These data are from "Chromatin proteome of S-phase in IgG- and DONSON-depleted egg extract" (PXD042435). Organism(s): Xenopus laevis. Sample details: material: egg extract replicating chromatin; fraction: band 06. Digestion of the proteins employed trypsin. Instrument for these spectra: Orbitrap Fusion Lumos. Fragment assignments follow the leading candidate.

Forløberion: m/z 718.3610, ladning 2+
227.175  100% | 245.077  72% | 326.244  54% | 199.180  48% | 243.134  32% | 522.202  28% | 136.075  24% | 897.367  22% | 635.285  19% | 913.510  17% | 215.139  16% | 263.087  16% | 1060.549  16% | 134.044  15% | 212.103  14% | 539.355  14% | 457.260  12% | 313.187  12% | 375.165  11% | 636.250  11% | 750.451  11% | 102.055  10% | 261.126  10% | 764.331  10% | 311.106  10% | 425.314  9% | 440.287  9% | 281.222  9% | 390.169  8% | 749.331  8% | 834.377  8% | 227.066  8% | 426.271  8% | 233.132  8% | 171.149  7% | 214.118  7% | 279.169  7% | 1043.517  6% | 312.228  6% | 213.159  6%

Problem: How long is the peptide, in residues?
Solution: 12 residues.

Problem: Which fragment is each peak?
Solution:
  134.044 y1 +D
  263.087 y2 +E
  897.367 y7
  227.175 b2 +IL
  326.244 b3 +V
  425.314 b4 +V
  539.355 b5 +N
  750.451 b7 +PN
  913.510 b8 +Y
  1060.549 b9 +M[+15.9949]
  245.077 y2-H2O
  1043.517 b9-NH3
  199.180 a2
  212.103 int. NP
  213.159 int. LV
  214.118 int. VN
  215.139 int. LE-CO
  233.132 int. M[+15.9949]L-CO
  243.134 int. LE
  261.126 int. M[+15.9949]L
  311.106 int. YM[+15.9949]
  312.228 int. LVV
  313.187 int. VVN
  375.165 int. PNY
  390.169 int. M[+15.9949]LE
  426.271 int. LVVN
  522.202 int. PNYM[+15.9949]
  635.285 int. PNYM[+15.9949]L
  764.331 int. PNYM[+15.9949]LE
  102.055 Imm-E
  136.075 Imm-Y

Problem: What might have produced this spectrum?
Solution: ILVVNPNYM[+15.9949]LED
Match confidence: high